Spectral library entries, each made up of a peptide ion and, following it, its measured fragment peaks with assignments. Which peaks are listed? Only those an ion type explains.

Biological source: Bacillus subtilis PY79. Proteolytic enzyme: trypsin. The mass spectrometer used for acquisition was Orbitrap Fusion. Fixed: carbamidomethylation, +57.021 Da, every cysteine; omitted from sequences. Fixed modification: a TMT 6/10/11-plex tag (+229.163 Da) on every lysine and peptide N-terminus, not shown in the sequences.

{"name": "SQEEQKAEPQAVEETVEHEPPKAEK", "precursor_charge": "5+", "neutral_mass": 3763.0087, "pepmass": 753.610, "moz": [102.05, 110.07, 201.12, 226.12, 230.17, 239.11, 249.10, 267.11, 297.16, 317.20, 376.28, 396.15, 396.23, 445.26, 505.32, 552.37, 558.35, 574.31, 576.36, 703.35, 760.42, 831.41, 933.62, 1030.67, 1127.72, 1160.67, 1188.66, 1231.71, 1238.74, 1256.76, 1259.70, 1360.76, 1370.74, 1388.74, 1393.83, 1485.80, 1522.87, 1585.86, 1613.86, 1656.90, 1666.88, 1684.90, 1755.97, 1783.96, 1885.00, 1913.01, 2014.06, 2042.05, 2125.09, 2143.10, 2224.16, 2371.20], "i": [31, 146, 23, 62, 244, 32, 45, 78, 66, 19, 106, 31, 17, 32, 32, 16, 17, 51, 58, 51, 23, 33, 48, 289, 999, 50, 212, 60, 86, 80, 221, 149, 19, 811, 39, 62, 26, 110, 387, 72, 25, 372, 15, 135, 21, 144, 17, 111, 111, 63, 21, 31], "assignment": ["Imm-E", "Imm-H", "int TV", "int PQ", "tag ion", "int EH-CO", "int EH-H2O", "int EH", "int PQA", "b1", "y1", "int EHE", "int PQAV", "b2", "y2", "int PPK", "y3-H2O", "b3", "y3", "b4", "y16^3", "b5", "y4", "y5", "y6", "a6", "b6", "a7", "y7-H2O", "y7", "b7", "a8", "b8-H2O", "b8", "y8", "b9", "y9", "a10", "b10", "a11", "b11-H2O", "b11", "a12", "b12", "a13", "b13", "a14", "b14", "b15-H2O", "b15", "b16-H2O", "b17"]}
Confidence: 99%

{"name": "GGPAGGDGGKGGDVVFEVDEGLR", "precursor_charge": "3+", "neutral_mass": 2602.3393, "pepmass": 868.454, "moz": [112.09, 120.08, 157.11, 158.09, 175.12, 226.12, 230.17, 259.20, 271.18, 287.19, 302.10, 329.15, 344.21, 456.26, 474.27, 484.31, 494.30, 512.30, 569.33, 589.29, 606.84, 626.35, 688.36, 741.38, 770.91, 964.48, 1063.54, 1162.61, 1391.68, 1441.75, 1639.89], "i": [68, 99, 47, 183, 999, 67, 621, 41, 35, 81, 32, 71, 74, 41, 365, 56, 430, 43, 38, 32, 36, 45, 80, 354, 60, 80, 59, 233, 53, 557, 173], "assignment": ["Imm-R-NH3", "Imm-F", "y1-H2O", "y1-NH3", "y1", "int GPA", "tag ion", "a1", "y2-NH3", "b1", "int DEG", "int GGDV", "b2", "y4-H2O", "y4", "a4", "b4-H2O", "b4", "b5", "y5", "b10^2", "b6", "y6", "b7", "b14^2", "y8", "y9", "y10", "y13", "b13", "b15"]}
Confidence: 99%

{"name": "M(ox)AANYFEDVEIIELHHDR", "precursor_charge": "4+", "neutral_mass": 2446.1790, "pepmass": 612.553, "moz": [110.07, 120.08, 136.08, 175.12, 187.11, 201.12, 215.10, 215.14, 227.07, 229.12, 230.17, 243.13, 245.08, 249.12, 253.09, 275.13, 277.12, 282.64, 290.15, 326.14, 342.20, 344.15, 356.22, 377.21, 384.25, 392.15, 410.18, 420.25, 427.21, 448.24, 455.28, 457.23, 473.19, 519.28, 547.24, 564.26, 569.33, 605.33, 633.32, 677.35, 732.39, 768.39, 788.38, 789.37, 796.39, 806.39, 902.45, 919.48, 943.46, 1032.56, 1143.59, 1161.60, 1260.67, 1375.70], "i": [79, 999, 690, 338, 191, 54, 96, 113, 56, 90, 67, 89, 166, 90, 32, 32, 83, 34, 77, 77, 33, 200, 31, 274, 80, 147, 55, 42, 215, 542, 140, 60, 86, 337, 30, 356, 551, 34, 951, 465, 289, 147, 85, 37, 602, 563, 50, 910, 30, 424, 155, 437, 117, 43], "assignment": ["Imm-H", "Imm-F", "Imm-Y", "y1", "int DV-CO", "int VE-CO", "int DV", "int EI-CO", "int ED-H2O", "int VE", "tag ion", "int EI", "int ED", "int FE-CO", "int HD", "int HH", "int FE", "y4^2", "y2", "int EDV-H2O", "int VEI", "int EDV", "int EII", "b1", "b2-CH4SO", "int FED", "y3-NH3", "a2", "y3", "b2", "b3-CH4SO", "int DVEI", "int EDVE", "b3", "y4-NH3", "y4", "b4-CH4SO", "a4", "b4", "y5", "b5-CH4SO", "a5", "y6-H2O", "y6-NH3", "b5", "y6", "y7-NH3", "y7", "b6", "y8", "y9-H2O", "y9", "y10", "y11"]}
Confidence: 99%

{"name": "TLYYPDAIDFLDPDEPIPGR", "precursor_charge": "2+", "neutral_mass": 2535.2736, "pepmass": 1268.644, "moz": [112.09, 120.08, 136.08, 155.08, 158.09, 175.12, 185.09, 213.09, 215.11, 230.17, 245.08, 284.12, 303.22, 311.18, 312.17, 329.19, 331.22, 342.13, 416.31, 426.29, 439.18, 444.30, 447.19, 512.24, 539.33, 552.27, 579.37, 607.37, 650.36, 668.37, 742.44, 766.38, 770.43, 863.43, 880.45, 982.51, 1166.63, 1255.63, 1281.66, 1370.65], "i": [11, 20, 32, 16, 25, 101, 22, 85, 18, 295, 15, 70, 94, 18, 225, 208, 365, 73, 126, 46, 65, 521, 18, 29, 545, 38, 227, 632, 192, 534, 189, 24, 290, 28, 999, 138, 32, 121, 28, 36], "assignment": ["Imm-R-NH3", "Imm-F", "Imm-Y", "int PG", "y1-NH3", "y1", "int PD-CO", "int PD", "y2-NH3", "tag ion", "int DE", "int PDA", "a1", "y3-H2O", "y3-NH3", "y3", "b1", "int PDE", "a2", "b2-H2O", "int PDEP", "b2", "int YPDA", "int PDAID", "y5", "int PDEPI", "a3", "b3", "y6-H2O", "y6", "a4", "y7-NH3", "b4", "y8-NH3", "y8", "b6", "b8", "y11", "b9", "y12"]}
Confidence: 99%